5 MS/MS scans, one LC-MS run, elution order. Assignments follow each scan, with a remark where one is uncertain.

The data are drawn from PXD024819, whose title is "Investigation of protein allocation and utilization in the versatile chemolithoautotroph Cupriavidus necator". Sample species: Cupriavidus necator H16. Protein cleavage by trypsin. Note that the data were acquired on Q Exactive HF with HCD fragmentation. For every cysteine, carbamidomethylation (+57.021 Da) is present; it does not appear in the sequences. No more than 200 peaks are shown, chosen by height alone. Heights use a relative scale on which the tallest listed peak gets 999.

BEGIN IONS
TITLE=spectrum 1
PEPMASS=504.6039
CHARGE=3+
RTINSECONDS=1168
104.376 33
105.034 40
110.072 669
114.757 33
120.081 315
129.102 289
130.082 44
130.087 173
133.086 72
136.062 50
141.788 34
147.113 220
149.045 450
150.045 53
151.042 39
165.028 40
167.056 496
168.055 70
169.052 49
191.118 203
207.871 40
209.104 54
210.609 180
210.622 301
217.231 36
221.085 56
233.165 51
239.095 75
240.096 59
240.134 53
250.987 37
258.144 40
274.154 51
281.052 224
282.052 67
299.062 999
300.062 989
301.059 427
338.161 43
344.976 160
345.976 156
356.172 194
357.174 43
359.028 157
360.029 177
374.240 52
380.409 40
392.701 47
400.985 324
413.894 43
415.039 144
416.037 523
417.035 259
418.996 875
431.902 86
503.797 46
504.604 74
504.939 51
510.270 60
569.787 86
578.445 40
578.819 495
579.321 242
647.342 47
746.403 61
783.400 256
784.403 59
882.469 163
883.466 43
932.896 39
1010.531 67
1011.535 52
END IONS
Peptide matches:
#1 FAHPLRTEADVQK: more likely than not
Measured neutral mass: 1510.790 Da
Peak annotations:
Imm-H: 110.072
Imm-F: 120.081
y1-H2O: 129.102
y1-NH3: 130.087
y1: 147.113
a2: 191.118
y2-NH3: 258.144
b3-H2O: 338.161
b3: 356.172
b3 isotope: 357.174
y3: 374.240
y11+++: 431.902
p+++: 504.604
p+++ isotope: 504.939
b10++: 569.787
y10++: 578.819
y10++ isotope: 579.321

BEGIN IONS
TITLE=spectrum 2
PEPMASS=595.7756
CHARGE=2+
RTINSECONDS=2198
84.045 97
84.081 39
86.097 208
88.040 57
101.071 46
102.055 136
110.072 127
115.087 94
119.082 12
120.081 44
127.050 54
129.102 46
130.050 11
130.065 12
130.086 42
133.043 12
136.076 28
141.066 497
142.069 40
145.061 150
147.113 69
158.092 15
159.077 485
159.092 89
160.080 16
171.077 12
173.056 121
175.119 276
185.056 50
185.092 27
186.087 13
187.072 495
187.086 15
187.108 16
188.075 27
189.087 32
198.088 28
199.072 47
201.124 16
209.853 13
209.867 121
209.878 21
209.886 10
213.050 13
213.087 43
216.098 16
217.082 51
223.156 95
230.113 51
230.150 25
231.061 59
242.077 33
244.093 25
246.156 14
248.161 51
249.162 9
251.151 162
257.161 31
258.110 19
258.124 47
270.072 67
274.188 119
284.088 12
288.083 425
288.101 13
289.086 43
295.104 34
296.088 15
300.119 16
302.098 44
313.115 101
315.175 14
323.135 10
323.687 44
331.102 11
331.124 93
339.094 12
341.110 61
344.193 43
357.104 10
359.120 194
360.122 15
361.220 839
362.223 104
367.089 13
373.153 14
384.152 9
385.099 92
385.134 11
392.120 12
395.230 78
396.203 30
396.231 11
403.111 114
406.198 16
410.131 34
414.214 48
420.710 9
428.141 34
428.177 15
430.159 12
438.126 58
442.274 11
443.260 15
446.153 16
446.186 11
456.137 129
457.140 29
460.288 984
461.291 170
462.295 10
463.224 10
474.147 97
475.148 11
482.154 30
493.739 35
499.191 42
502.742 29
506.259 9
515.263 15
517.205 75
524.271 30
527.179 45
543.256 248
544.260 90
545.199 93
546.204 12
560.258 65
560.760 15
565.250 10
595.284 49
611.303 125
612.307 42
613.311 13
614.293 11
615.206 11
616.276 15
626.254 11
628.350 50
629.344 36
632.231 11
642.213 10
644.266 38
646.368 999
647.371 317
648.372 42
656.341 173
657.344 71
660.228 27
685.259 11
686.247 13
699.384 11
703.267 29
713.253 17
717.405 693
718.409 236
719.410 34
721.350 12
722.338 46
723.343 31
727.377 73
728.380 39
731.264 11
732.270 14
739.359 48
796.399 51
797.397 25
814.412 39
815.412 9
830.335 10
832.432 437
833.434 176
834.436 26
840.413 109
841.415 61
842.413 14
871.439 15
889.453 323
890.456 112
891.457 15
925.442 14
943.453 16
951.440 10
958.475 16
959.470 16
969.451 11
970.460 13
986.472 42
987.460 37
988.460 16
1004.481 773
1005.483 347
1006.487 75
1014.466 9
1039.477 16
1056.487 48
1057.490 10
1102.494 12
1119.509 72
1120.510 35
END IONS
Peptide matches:
#1 DADGCIEVVGR: less likely
Measured neutral mass: 1189.537 Da
Peak annotations:
Imm-E-H2O: 84.045
Imm-L/I: 86.097
a1: 88.040
Imm-E: 102.055
Imm-C(cam): 133.043
y1-NH3: 158.092
a2: 159.077
a2 isotope: 160.080
y1: 175.119
b2: 187.072
b2 isotope: 188.075
int. ADG: 244.093
b3-H2O: 284.088
b3: 302.098
a4: 331.124
b4-H2O: 341.110
b4: 359.120
b4 isotope: 360.122
y9-H2O++: 493.739
y9++: 502.742
b6: 632.231
y7: 832.432
y7 isotope: 833.434
y7 2nd isotope: 834.436
y8-H2O: 871.439
y8: 889.453
y8 isotope: 890.456
y8 2nd isotope: 891.457
y9-H2O: 986.472
y9-NH3: 987.460
y9-NH3 isotope: 988.460
y9: 1004.481
y9 isotope: 1005.483
y9 2nd isotope: 1006.487
Likely interfering peptide: HLYEIASETQSEFTK (3+, m/z 594.96): y1 147.113, y2 248.161, b2 251.151, y3 395.230, b3 414.214, y4 524.271, b4 543.256, y5 611.303, b5 656.341, b6 727.377, y6 739.359, b7 814.412, y7 840.413, b8 943.453, y8 969.451, y9 1056.487

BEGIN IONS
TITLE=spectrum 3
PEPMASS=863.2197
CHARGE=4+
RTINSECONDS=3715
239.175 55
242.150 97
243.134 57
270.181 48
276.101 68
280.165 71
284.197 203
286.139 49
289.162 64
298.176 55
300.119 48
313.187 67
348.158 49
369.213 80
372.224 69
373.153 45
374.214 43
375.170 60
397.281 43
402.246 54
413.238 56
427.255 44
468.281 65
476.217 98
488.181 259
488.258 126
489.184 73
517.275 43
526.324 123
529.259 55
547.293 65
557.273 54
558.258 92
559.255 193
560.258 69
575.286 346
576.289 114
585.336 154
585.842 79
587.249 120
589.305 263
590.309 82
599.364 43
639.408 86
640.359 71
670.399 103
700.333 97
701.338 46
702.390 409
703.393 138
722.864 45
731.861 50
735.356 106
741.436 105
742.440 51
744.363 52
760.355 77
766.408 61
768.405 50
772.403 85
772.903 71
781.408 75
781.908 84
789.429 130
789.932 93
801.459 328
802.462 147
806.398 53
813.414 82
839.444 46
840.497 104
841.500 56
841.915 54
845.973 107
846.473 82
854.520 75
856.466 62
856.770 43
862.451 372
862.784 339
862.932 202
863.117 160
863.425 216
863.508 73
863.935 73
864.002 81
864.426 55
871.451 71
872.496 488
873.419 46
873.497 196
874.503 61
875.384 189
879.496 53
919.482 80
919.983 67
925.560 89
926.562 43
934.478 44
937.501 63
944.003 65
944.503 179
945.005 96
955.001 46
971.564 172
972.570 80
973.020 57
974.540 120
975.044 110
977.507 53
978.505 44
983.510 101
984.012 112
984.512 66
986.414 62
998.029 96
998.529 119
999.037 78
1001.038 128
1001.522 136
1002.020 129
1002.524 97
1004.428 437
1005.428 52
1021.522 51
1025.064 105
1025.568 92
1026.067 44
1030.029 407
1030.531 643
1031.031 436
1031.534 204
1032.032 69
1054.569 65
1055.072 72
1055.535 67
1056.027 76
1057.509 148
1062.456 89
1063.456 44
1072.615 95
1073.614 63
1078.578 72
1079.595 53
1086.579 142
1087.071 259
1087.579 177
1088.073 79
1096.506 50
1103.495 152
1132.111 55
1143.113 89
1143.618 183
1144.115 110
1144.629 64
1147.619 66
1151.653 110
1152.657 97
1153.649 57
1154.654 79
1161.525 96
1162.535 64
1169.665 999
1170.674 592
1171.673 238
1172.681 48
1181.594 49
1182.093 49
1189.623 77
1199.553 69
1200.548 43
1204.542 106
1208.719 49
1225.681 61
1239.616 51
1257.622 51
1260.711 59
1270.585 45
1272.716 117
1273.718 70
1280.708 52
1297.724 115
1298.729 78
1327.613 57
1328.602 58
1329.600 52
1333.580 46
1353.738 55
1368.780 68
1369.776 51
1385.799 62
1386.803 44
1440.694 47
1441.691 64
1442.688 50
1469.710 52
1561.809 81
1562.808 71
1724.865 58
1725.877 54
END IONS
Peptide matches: no confident match
Measured neutral mass: 3448.850 Da

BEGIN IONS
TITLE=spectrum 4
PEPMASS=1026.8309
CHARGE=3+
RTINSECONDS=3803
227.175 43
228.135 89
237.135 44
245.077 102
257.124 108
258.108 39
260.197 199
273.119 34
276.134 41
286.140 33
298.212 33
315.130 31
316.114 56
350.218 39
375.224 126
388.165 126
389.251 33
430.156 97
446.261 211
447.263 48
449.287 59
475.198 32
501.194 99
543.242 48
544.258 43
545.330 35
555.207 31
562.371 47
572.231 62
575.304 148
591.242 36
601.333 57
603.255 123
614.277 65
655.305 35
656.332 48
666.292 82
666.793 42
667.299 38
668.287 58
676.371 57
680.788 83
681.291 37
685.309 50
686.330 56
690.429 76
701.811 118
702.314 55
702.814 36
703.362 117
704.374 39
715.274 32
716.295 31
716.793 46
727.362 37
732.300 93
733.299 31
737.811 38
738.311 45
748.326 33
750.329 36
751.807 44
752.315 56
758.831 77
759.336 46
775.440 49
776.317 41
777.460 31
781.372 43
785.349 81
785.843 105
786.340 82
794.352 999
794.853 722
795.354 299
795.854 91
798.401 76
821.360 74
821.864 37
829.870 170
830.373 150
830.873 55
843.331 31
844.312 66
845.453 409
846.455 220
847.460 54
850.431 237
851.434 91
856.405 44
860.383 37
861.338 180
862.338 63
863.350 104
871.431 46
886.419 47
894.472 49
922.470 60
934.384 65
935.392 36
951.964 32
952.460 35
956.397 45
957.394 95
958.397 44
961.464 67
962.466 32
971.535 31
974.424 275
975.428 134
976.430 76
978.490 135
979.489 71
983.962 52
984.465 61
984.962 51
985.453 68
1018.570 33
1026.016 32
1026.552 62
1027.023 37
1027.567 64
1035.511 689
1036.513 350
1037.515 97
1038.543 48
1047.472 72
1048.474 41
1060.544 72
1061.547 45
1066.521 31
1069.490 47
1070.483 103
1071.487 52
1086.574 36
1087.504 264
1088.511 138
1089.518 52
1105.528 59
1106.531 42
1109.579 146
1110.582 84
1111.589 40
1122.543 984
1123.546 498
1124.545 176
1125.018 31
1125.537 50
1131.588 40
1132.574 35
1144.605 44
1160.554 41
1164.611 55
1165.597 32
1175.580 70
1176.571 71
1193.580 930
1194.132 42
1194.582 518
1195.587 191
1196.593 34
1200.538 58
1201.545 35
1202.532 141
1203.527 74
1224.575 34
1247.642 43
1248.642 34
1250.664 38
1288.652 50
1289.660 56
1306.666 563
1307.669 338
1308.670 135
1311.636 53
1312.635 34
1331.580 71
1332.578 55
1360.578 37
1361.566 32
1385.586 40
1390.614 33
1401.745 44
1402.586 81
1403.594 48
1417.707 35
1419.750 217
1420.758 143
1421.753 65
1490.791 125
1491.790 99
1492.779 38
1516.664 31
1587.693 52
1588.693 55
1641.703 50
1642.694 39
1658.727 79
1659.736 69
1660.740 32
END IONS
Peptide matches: unassigned
Measured neutral mass: 3077.471 Da

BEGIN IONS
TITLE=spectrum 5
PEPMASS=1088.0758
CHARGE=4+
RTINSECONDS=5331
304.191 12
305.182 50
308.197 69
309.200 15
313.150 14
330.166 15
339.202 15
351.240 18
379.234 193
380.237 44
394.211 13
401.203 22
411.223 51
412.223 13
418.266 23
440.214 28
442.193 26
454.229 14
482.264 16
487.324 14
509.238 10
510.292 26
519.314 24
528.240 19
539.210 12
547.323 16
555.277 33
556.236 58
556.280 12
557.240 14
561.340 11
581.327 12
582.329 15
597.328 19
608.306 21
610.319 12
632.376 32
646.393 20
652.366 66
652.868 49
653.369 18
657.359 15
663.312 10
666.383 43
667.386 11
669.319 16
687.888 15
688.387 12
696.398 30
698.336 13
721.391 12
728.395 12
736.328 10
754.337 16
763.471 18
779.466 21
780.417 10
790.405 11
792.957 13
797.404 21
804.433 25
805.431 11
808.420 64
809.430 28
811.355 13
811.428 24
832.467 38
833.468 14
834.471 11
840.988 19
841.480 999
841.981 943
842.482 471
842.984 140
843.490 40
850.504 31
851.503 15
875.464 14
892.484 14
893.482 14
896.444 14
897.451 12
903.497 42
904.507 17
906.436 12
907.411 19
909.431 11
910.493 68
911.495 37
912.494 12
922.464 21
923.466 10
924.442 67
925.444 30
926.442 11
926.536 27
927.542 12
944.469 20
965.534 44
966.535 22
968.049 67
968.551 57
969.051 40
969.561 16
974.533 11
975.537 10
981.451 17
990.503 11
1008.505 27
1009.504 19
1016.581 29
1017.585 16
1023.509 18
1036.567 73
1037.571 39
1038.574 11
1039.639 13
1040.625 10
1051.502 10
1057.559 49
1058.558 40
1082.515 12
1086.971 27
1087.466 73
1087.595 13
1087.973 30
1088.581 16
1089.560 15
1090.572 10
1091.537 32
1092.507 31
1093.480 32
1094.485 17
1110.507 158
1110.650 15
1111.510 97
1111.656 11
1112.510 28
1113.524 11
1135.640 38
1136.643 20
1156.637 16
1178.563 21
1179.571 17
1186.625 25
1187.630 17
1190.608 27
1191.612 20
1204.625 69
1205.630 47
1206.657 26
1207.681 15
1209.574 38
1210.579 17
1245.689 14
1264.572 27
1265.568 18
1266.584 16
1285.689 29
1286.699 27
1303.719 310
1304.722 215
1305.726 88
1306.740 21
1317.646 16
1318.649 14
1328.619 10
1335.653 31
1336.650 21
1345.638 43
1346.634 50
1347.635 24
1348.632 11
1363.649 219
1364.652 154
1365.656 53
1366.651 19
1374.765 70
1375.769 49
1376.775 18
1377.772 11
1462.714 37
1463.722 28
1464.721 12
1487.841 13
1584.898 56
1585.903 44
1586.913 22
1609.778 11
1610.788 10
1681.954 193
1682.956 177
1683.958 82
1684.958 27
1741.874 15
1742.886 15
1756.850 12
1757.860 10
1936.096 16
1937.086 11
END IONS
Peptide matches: no reliable match
Measured neutral mass: 4348.274 Da